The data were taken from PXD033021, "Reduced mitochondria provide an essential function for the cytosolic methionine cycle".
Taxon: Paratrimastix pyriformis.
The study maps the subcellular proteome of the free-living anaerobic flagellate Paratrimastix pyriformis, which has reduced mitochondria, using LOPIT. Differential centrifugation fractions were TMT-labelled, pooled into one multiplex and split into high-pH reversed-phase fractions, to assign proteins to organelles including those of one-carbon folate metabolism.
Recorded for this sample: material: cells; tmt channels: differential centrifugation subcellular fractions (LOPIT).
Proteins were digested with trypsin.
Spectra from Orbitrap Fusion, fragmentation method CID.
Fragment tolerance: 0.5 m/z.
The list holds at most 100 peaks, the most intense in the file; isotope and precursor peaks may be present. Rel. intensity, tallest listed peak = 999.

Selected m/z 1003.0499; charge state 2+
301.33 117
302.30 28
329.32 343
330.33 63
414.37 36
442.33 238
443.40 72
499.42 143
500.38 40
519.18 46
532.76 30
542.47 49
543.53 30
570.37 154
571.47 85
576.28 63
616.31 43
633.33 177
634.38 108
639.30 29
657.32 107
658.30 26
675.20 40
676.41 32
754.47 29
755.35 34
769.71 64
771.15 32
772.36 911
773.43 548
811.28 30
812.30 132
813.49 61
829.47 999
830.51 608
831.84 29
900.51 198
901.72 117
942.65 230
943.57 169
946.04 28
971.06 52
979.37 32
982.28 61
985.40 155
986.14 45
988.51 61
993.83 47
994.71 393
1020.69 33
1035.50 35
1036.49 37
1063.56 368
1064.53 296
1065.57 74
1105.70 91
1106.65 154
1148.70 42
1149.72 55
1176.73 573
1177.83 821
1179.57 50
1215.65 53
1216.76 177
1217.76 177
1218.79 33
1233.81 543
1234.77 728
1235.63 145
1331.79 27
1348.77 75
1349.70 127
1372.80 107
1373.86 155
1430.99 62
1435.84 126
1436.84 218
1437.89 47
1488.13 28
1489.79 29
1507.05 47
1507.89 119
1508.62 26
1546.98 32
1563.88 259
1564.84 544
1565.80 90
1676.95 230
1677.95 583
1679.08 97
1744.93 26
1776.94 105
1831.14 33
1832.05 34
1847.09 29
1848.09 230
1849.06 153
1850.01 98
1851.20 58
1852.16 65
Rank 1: (+229.16)-VIGASDQYLPVGGSGLSR
P(correct): 0.99
Modifications: a TMT 6/10/11-plex tag on the N-terminus; Theoretical neutral mass: 2004.0843 Da; Mass error: +0.5 ppm; Explained intensity: 54%; Bond coverage: 13 of 17; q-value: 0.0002; Neutral mass: 2004.085 Da; Order not shown by the fragments: P10-V11, S14-S17
Ions assigned: y9+ 829.47 | b6+ 772.36 | y9+ isotope 830.51 | b9+ 1176.73 | b6+ isotope 773.43 | y12+ 1233.81 | b8+ 1063.56 | b1+ 329.32 | b8+ isotope 1064.53 | y16+ 1563.88 | b2+ 442.33 | y10+ 942.65 | y17+ 1676.95 | b7+ 900.51 | y12-NH3+ 1216.76 | y7+ 633.33 | y10+ isotope 943.57 | b4+ 570.37 | b3+ 499.42 | y14+ 1435.84 | a1+ 301.33 | b5+ 657.32 | b11+ 1372.80 | y11+ 1105.70 | y13+ 1348.77 | b2+ isotope 443.40 | y6+ 576.28 | y12-H2O+ 1215.65 | a4+ 542.47 | y5+ 519.18 | y7-NH3+ 616.31 | a9+ 1148.70 | b3+ isotope 500.38 | b17+ isotope 1832.05 | b17+ 1831.14 | b6-H2O+ 754.47 | y15-NH3+ 1489.79 | y13-NH3+ 1331.79 | b5+ isotope 658.30